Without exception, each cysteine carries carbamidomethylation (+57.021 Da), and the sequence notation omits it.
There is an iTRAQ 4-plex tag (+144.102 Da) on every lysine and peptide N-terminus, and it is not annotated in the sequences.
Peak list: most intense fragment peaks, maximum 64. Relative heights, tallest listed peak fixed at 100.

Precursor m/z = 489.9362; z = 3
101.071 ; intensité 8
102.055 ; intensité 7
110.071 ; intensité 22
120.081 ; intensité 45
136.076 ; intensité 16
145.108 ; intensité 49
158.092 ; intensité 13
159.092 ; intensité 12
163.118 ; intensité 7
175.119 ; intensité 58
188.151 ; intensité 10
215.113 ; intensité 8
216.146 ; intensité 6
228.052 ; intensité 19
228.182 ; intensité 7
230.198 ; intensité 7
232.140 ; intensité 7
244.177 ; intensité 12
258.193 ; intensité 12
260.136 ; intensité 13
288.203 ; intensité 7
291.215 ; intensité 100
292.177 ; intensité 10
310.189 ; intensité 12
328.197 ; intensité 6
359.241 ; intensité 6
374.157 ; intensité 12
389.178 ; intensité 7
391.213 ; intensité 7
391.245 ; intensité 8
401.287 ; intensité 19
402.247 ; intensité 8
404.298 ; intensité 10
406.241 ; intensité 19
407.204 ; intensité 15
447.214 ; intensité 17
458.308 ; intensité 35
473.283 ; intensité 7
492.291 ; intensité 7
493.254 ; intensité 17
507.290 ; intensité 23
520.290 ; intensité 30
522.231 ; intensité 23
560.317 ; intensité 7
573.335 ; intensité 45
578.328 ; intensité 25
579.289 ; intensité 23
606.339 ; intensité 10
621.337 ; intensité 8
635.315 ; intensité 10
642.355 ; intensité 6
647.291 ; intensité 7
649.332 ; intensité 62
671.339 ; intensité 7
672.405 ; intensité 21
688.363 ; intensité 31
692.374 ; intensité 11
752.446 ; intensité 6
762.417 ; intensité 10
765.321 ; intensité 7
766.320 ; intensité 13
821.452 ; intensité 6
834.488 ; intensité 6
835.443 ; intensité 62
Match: VFEELQATDK - 99%
Theoretical neutral mass: 1466.7860 Da | Mass error: +0.5 ppm | Intensity explained: 37% | Bond coverage: 9 of 9 | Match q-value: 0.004 | Order taken from the database: none
Fragment annotation: y1 (291.215), y2 (406.241), y3 (507.290), y4 (578.328), b1 (244.177), b2 (391.245), b3 (520.290), b4 (649.332), b5 (762.417), y4-H2O (560.317), a3 (492.291), a4 (621.337), imm(Q) (101.071), imm(E) (102.055), imm(F) (120.081), whole tag (145.108)

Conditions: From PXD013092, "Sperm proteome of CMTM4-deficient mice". Derived from Mus musculus. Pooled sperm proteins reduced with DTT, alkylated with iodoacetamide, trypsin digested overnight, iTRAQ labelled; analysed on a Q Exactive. Experimental condition: material: sperm; itraq mix: Cmtm4 knockout and wild type. Protease for the digest: trypsin. Data acquired on Q Exactive.